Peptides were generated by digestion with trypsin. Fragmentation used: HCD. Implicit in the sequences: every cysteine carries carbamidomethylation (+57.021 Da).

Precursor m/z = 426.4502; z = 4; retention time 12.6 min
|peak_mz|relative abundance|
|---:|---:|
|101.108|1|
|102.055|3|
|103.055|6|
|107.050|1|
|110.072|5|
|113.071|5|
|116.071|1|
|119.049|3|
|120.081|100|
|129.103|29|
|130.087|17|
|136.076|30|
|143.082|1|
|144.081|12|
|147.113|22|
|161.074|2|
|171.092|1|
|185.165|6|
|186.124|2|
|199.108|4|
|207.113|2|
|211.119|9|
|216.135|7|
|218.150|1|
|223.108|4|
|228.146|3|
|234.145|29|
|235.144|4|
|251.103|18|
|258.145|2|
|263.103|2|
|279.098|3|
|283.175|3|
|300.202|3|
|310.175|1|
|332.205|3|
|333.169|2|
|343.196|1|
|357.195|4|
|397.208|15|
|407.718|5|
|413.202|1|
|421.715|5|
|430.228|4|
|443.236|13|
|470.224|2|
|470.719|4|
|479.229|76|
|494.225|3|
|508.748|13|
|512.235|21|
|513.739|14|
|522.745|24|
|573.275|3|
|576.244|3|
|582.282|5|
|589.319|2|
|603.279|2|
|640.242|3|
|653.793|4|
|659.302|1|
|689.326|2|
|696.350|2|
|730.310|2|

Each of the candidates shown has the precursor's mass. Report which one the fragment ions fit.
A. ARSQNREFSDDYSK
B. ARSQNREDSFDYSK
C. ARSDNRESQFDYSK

B, namely ARSQNREDSFDYSK. Ion matches (b and y): 10 for A, 13 for B and 9 for C.

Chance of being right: 99%
Ion assignments: 101.108: imm K, 102.055: imm E, 120.081: imm F, 129.103: y1-18, 130.087: y1-17, 136.076: imm Y, 147.113: y1, 199.108: y3^2+, 211.119: b2-17, 216.135: y2-18, 223.108: internal-YS-28, 228.146: b2, 234.145: y2, 251.103: internal-YS, 263.103: internal-FD, 279.098: internal-DY, 357.195: b6^2+, 397.208: y3, 413.202: b7-17^2+, 421.715: b7^2+, 443.236: b4, 470.224: b8-18^2+, 470.719: b8-17^2+, 479.229: b8^2+, 494.225: y4-18, 512.235: y4, 513.739: b9-18^2+, 522.745: b9^2+, 653.793: b11^2+, 659.302: y5, 696.350: b6-17